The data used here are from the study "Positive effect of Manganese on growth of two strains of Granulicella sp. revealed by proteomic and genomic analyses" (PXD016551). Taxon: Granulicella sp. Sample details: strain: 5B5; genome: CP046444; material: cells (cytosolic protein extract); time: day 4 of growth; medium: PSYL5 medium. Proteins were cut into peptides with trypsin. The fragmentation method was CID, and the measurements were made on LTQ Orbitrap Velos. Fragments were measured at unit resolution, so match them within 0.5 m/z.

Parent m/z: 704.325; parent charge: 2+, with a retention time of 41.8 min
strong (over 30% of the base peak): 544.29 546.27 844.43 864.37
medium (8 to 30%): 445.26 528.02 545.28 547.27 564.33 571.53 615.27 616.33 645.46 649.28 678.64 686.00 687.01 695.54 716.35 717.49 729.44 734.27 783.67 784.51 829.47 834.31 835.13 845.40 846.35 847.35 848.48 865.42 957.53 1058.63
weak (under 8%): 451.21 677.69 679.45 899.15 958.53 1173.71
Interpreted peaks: b4 (451.21); y4 (544.29); y4 13C (545.28); b5-18 (546.27); b5-18 13C (547.27); b5 (564.33); y5 (615.27); parent-18^2 (695.54); y6 (729.44); y7 (844.43); y7 13C (845.40); b8-18 (846.35); b8-17 (847.35); b8-17 13C (848.48); b8 (864.37); b8 13C (865.42); y8 (957.53); y8 13C (958.53); y9 (1058.63); y10 (1173.71)
Sequences that fit:
#1 SFDTIDNAPEE[Methyl]R: 45%
#2 SFDTIDNAPE[Methyl]ER: 45%
#3 something else: 10%
Neutral mass: 1406.635 Da